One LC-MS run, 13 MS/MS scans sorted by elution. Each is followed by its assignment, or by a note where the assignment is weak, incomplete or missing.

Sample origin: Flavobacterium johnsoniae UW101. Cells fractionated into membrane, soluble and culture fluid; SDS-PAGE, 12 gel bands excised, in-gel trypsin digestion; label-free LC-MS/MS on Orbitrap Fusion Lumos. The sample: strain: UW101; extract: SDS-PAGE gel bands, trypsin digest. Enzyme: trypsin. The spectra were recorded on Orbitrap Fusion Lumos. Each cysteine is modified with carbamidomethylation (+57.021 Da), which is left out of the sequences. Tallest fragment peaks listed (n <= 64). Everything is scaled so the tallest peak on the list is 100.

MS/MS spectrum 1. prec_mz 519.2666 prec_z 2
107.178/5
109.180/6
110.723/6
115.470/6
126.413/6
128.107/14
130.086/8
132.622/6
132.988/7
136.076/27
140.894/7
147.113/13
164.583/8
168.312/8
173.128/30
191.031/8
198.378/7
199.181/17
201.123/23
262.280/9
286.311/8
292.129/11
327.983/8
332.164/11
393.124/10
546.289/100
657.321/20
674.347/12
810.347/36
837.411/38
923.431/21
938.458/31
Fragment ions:
130.09: y1-NH3
136.08: immonium Y
147.11: y1
173.13: a2
201.12: b2
292.13: internal YQ
546.29: y5
657.32: y6-NH3
674.35: y6
837.41: y7
938.46: y8
Match: VTYQPNSTK
Match confidence: 0.99
Backbone bonds with an ion: 5 of 8 | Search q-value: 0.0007 | Stretches of unproven order: P5-T8

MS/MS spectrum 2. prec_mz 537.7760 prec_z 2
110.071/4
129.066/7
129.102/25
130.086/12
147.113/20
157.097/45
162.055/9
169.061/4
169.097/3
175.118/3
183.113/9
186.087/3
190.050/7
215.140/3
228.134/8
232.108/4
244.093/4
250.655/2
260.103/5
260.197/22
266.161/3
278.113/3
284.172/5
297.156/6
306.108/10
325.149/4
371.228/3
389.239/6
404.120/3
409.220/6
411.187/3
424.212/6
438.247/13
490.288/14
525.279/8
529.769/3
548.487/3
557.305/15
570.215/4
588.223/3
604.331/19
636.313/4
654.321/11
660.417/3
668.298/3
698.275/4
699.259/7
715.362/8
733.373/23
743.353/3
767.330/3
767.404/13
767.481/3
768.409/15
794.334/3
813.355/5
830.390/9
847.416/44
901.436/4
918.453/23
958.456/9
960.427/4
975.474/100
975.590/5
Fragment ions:
129.07: internal GA
129.10: a2
130.09: y1-NH3
147.11: y1
157.10: b2
186.09: internal AN
228.13: b3
244.09: internal NE
260.20: y2
325.15: b4-NH3
371.23: y3-H2O
389.24: y3
424.21: y7(2+)
490.29: y4
604.33: y5
668.30: b7-H2O
715.36: y6-H2O
733.37: y6
830.39: y7-NH3
847.42: y7
918.45: y8
958.46: y9-NH3
975.47: y9
Match: VGANENTEIK
Match confidence: 0.99
Backbone bonds with an ion: 9 of 9 | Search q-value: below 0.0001 | Stretches of unproven order: none

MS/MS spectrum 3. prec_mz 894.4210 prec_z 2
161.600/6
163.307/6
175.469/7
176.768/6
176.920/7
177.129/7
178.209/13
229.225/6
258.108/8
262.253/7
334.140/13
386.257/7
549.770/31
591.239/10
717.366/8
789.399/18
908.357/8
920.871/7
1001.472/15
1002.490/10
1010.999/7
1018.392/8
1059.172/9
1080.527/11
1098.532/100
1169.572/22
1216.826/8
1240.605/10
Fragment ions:
258.11: internal GEA
334.14: internal FGE
549.77: y10(2+)
789.40: y7
1001.47: y9
1080.53: y10-H2O
1098.53: y10
1169.57: y11
1240.61: y12
Match: VDFGEAAPPDGIYHSGR
Match confidence: 0.90
Backbone bonds with an ion: 5 of 16 | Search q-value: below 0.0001 | Stretches of unproven order: V1-E5, P9-D10, G11-R17

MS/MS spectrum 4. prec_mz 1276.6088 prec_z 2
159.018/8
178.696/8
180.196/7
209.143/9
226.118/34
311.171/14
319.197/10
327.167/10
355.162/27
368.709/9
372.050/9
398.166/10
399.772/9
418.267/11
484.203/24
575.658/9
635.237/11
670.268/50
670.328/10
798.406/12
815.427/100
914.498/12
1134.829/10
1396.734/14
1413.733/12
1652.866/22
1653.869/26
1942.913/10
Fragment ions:
311.17: internal PAAA
319.20: y3
327.17: internal TPQ
355.16: internal PQE
398.17: internal PDNA
418.27: y4
484.20: internal PQEE
670.27: internal PQEEAD
798.41: y8-NH3
815.43: y8
914.50: y9
1413.73: y14
1652.87: y17
1653.87: y17 iso1
Match: ETPQEEADPAAAVNNTVPDNAVTAK
Match confidence: 0.90
Backbone bonds with an ion: 6 of 24 | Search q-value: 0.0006 | Stretches of unproven order: E1-D8, P9-A11, A12-T16, P18-A21, T23-K25

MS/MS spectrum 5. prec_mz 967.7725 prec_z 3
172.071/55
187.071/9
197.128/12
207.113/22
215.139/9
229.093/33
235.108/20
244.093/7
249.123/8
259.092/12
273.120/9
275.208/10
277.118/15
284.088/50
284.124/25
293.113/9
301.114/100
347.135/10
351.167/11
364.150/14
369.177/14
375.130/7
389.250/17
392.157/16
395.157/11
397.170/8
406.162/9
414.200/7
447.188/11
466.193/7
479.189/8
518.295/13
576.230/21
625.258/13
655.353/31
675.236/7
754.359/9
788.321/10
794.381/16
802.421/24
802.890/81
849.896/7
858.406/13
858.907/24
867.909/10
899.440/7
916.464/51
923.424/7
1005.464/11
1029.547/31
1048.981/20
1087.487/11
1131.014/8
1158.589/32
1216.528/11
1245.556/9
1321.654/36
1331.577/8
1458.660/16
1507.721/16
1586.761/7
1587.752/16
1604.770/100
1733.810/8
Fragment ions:
172.07: b2
187.07: internal GE
207.11: internal SF-CO
229.09: internal NN
235.11: internal SF
244.09: internal NE
249.12: internal FE-CO
259.09: internal EE
273.12: a3
275.21: y2
277.12: internal FE
284.09: b3-NH3
284.12: internal EPG
293.11: internal EY
301.11: b3
364.15: internal SFE
389.25: y3
392.16: internal NNY
397.17: b4-NH3
406.16: internal FEE
414.20: b4
447.19: internal PGEY
479.19: internal NNYS
518.30: y4
576.23: internal PGEYE
625.26: b6-NH3
655.35: y5
754.36: y12(2+)
788.32: b7-NH3
794.38: y13-NH3(2+)
802.42: y6
802.89: y13(2+)
858.41: y14-H2O(2+)
858.91: y14-H2O(2+) iso1
899.44: y7-NH3
916.46: y7
923.42: y15-NH3(2+)
1005.46: y16(2+)
1029.55: y8
1048.98: y17(2+)
1158.59: y9
1321.65: y10
1507.72: y12
1586.76: y13-H2O
1587.75: y13-NH3
1604.77: y13
1733.81: y14
Match: GNEINNYSFEEPGEYEINFHENKK
Match confidence: 0.99
Backbone bonds with an ion: 17 of 23 | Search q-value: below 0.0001 | Stretches of unproven order: G1-N2, N5-Y7, F9-E10, G13-E14

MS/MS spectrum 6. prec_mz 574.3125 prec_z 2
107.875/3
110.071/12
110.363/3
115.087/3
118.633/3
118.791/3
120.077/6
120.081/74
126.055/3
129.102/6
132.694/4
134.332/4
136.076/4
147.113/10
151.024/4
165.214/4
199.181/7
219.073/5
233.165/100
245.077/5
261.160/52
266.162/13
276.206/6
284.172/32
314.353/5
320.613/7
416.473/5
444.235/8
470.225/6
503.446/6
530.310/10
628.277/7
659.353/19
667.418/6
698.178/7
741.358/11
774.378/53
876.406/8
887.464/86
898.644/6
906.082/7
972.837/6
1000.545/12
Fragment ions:
110.07: immonium H
120.08: immonium F
129.10: y1-H2O
147.11: y1
233.17: a2
245.08: internal DE
261.16: b2
266.16: y2-H2O
284.17: y2
444.24: y7(2+)
530.31: y4
659.35: y5
774.38: y6
887.46: y7
1000.55: y8
Match: FLIDEFVHK
Match confidence: 0.99
Backbone bonds with an ion: 7 of 8 | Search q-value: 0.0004 | Stretches of unproven order: F6-V7

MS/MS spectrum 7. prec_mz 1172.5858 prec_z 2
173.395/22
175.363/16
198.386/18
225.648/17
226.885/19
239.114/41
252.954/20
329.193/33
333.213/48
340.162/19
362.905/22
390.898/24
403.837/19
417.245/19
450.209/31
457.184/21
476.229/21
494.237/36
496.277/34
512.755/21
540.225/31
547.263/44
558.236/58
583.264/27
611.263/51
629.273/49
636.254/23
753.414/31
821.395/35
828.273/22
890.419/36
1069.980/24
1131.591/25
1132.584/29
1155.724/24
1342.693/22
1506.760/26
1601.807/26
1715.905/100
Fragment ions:
239.11: internal TH
333.21: y3
340.16: internal THT
457.18: b4
494.24: b5-CH4SO
496.28: y4
540.23: b5-H2O
558.24: b5
611.26: b6-H2O
629.27: b6
753.41: y7
821.40: b8-H2O
1342.69: y13
1601.81: y15-NH3
1715.91: y16
Match: M[Oxidation]ATHTAPIYGINTGFGSLYSVK
Match confidence: 0.90
Backbone bonds with an ion: 7 of 21 | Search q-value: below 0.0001 | Stretches of unproven order: M1-H4, P7-Y9, G10-F15, G16-L18, S20-K22

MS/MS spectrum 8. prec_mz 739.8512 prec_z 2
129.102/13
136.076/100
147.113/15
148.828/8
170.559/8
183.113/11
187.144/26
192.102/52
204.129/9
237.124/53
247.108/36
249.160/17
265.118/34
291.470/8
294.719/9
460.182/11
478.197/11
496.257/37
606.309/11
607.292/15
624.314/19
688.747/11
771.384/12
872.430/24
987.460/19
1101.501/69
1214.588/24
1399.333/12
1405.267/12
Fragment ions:
129.10: y1-H2O
136.08: immonium Y
147.11: y1
237.12: a2
247.11: b2-H2O
265.12: b2
478.20: internal NDTF
496.26: y3
607.29: y4-NH3
624.31: y4
771.38: y5
872.43: y6
987.46: y7
1101.50: y8
1214.59: y9
Match: YTINDTFQWYK
Match confidence: 0.99
Backbone bonds with an ion: 8 of 10 | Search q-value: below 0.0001 | Stretches of unproven order: Y1-T2, W9-Y10

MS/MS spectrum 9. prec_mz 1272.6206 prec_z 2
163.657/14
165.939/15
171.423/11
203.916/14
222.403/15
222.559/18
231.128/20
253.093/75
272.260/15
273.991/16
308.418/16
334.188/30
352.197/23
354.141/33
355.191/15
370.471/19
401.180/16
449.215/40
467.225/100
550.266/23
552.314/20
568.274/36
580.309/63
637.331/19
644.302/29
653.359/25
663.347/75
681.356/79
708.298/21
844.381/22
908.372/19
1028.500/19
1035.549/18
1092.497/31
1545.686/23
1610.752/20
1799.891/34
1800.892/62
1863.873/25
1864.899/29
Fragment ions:
253.09: internal HD
334.19: b3-H2O
352.20: b3
354.14: internal THD
449.22: b4-H2O
467.23: b4
552.31: a5
580.31: b5
644.30: y6-CH4SO
653.36: a6
663.35: b6-H2O
681.36: b6
708.30: y6
844.38: y8-CH4SO
908.37: y8
1028.50: y10-CH4SO
1035.55: b10
1092.50: y10
1799.89: y18-CH4SO
1800.89: y18-CH4SO iso1
1863.87: y18
Match: LTHDLTPGTVGNFVALAEGNM[Oxidation]ENK
Match confidence: 0.90
Backbone bonds with an ion: 8 of 23 | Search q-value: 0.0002 | Stretches of unproven order: L1-H3, P7-V10, G11-V14, A15-L16, A17-E18, G19-K24

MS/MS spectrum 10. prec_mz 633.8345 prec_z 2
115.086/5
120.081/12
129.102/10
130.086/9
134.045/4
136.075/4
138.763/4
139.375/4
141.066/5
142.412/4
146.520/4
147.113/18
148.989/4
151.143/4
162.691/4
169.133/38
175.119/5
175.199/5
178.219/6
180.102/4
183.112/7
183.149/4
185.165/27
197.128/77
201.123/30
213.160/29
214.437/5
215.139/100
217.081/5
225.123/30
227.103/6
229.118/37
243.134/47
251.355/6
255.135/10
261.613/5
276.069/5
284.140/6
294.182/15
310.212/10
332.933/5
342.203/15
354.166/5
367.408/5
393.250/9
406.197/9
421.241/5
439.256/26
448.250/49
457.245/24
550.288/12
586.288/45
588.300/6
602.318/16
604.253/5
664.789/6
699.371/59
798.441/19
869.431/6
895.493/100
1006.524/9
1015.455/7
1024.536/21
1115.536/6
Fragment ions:
120.08: immonium F
129.10: y1-H2O
130.09: y1-NH3
136.08: immonium Y
147.11: y1
169.13: internal PV-CO
185.17: internal VI-CO
197.13: internal PV
213.16: internal VI
215.14: a2
225.12: b2-H2O
227.10: internal EP
243.13: b2
294.18: y2
310.21: internal PVI
342.20: internal VIE
354.17: b3-H2O
406.20: internal IEY
439.26: internal LEPV
448.25: y7(2+)
457.25: y3
550.29: b5-H2O
586.29: y4
602.32: internal PVIEY
699.37: y5
798.44: y6
895.49: y7
1006.52: y8-H2O
1024.54: y8
Match: ELEPVIEYFK
Match confidence: 0.99
Backbone bonds with an ion: 8 of 9 | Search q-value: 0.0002 | Stretches of unproven order: E1-L2

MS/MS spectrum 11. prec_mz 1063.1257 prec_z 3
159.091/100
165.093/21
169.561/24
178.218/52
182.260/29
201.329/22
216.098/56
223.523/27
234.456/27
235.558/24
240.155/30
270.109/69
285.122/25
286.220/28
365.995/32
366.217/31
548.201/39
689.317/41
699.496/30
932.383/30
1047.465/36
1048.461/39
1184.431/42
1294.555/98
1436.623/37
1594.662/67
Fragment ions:
159.09: immonium W
216.10: b2
270.11: internal PGD
548.20: internal PGDYD
689.32: y5
1047.47: y8
1048.46: y8 iso1
1294.56: b12
1594.66: y13
Match: SQFAMTGDHTAFWIPGDYDTQEYDYTK
Match confidence: 0.60

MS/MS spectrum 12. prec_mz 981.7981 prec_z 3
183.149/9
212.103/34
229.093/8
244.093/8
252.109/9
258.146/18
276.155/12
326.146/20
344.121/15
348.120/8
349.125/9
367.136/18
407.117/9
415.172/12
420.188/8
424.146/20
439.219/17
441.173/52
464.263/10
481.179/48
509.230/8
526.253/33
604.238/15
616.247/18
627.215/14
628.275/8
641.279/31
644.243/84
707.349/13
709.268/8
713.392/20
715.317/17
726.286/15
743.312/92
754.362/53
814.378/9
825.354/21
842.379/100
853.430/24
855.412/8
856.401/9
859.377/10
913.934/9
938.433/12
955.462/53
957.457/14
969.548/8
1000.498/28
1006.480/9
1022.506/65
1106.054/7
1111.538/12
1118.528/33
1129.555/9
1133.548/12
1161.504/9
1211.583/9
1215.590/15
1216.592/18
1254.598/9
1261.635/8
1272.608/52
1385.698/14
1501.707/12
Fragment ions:
212.10: internal PN
229.09: internal NN
252.11: internal NH
258.15: y2-H2O
276.16: y2
326.15: internal PNN
344.12: internal NND
349.13: b3-H2O
367.14: b3
415.17: internal HNY
420.19: internal GSQF
439.22: y3
441.17: internal PNND
481.18: b4
526.25: y4
616.25: a5
627.22: b5-NH3
641.28: y5
644.24: b5
715.32: a6
726.29: b6-NH3
743.31: b6
754.36: y6
825.35: b7-NH3
842.38: b7
853.43: y7
938.43: b8-NH3
955.46: b8
1000.50: y8
1111.54: y9-NH3
1118.53: b9
1215.59: b10
1216.59: b10 iso1
1254.60: y11-H2O
1272.61: y11
1385.70: y12
Match: DNHNYVVIYPNNDLGSQFVLDSYEK
Match confidence: 0.99
Backbone bonds with an ion: 17 of 24 | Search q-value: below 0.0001 | Stretches of unproven order: D1-H3, N11-D13, G15-Q17, E24-K25

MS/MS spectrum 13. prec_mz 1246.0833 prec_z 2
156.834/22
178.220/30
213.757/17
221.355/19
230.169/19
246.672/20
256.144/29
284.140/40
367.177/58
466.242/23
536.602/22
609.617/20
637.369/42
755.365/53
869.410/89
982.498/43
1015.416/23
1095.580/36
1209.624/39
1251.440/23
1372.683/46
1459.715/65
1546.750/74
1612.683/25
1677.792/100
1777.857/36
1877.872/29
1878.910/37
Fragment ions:
256.14: internal PW-CO
284.14: internal PW
755.37: y7
869.41: y8
982.50: y9
1015.42: b9-NH3
1095.58: y10
1209.62: y11
1372.68: y12
1459.72: y13
1546.75: y14
1677.79: y15
Match: ESNPWTVMSSYNLINGTYTSAR
Match confidence: 0.90
Backbone bonds with an ion: 9 of 21 | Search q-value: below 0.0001 | Stretches of unproven order: E1-V7, G16-R22